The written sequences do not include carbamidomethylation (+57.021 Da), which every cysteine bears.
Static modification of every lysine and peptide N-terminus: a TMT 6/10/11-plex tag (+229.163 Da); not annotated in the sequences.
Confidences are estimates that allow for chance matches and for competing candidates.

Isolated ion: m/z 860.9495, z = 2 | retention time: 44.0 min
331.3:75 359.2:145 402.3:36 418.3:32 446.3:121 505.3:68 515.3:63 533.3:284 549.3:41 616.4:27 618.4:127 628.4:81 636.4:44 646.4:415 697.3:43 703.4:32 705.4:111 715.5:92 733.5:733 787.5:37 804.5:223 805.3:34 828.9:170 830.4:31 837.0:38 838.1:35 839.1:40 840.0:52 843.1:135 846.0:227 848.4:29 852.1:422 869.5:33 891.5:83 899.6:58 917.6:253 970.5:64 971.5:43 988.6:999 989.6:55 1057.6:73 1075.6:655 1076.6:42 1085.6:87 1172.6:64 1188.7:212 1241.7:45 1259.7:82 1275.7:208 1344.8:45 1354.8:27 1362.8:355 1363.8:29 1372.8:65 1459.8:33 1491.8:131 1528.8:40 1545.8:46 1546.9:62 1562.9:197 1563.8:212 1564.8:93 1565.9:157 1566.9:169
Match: ESSLSPSPASSISSR
Confidence: almost certain
PTMs: only the fixed ones
Molecular formula: C68[13C]4H122N19[15N]O28
Monoisotopic mass: 1719.8842 Da
Bond coverage: 13 of 14
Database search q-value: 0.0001
Neutral mass: 1719.884 Da
Order taken from the database: P8-A9
Peak assignments:
359.2,b1
418.3,a2
446.3,b2
505.3,a3
515.3,b3-H2O
533.3,b3
549.3,y5
618.4,a4 or y6-H2O
628.4,b4-H2O
636.4,y6
646.4,b4
705.4,a5
715.5,b5-H2O
733.5,b5
787.5,y8-NH3
804.5,y8
805.3,y8 13C
852.1,precursor-H2O 2+
891.5,y9
899.6,b7-H2O
917.6,b7
970.5,y10-H2O
988.6,y10
989.6,y10 13C
1075.6,y11
1076.6,y11 13C
1085.6,b9
1172.6,b10
1188.7,y12
1241.7,b11-H2O
1259.7,b11
1275.7,y13
1354.8,b12-H2O
1362.8,y14
1363.8,y14 13C
1372.8,b12
1459.8,b13
1528.8,b14-H2O
1546.9,b14

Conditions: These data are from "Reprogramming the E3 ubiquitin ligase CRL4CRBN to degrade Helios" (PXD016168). Origin (species): Homo sapiens. The sample: run type: fraction series; strain: Jurkat; material: cells; health: T-cell acute lymphoblastic leukemia cell line; time: 4 hours; tmt channels: vehicle (DMSO) x3, ALV1 1 µM, ALV2 1 µM; fraction: 19. Digestion protease: trypsin. These are CID spectra acquired on Orbitrap Fusion Lumos. Low-resolution MS/MS; allow 0.5 m/z on fragment masses.